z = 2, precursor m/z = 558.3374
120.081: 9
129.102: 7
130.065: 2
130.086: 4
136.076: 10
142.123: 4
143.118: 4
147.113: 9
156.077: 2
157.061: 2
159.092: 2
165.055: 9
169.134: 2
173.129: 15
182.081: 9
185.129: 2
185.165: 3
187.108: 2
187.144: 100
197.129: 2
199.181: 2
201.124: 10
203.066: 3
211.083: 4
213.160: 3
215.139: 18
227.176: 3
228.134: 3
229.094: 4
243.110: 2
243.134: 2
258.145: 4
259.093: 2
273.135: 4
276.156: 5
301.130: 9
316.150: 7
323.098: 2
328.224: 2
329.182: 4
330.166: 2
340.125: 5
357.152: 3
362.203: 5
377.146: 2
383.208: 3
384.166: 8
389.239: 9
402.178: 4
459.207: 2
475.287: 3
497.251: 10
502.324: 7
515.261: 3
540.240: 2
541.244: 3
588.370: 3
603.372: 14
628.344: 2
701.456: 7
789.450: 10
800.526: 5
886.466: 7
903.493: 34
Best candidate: SDIVLLLSQK (strong)
Intensity explained: 13% | Backbone bonds with an ion: 7 of 9 | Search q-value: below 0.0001 | Source protein: Tyrosine-protein kinase Fer (FER, P16591) | Protein positions: 348-357 | Stretches of unproven order: S1-D2, S8-Q9
Fragment ions: 129.102 y1-H2O; 130.086 y1-NH3; 147.113 y1; 203.066 b2; 258.145 y2-NH3; 316.150 b3; 362.203 y3; 475.287 y4; 588.370 y5; 701.456 y6; 800.526 y7

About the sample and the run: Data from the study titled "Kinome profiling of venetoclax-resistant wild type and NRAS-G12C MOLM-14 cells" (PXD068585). The biological material was derived from Homo sapiens. Conditions of this sample: strain: MOLM-14; material: cells; genotype: NRAS G12C; extract: multiplexed kinase inhibitor bead enrichment. The sample was digested using trypsin. MS2 spectra: HCD, acquired on Q Exactive HF.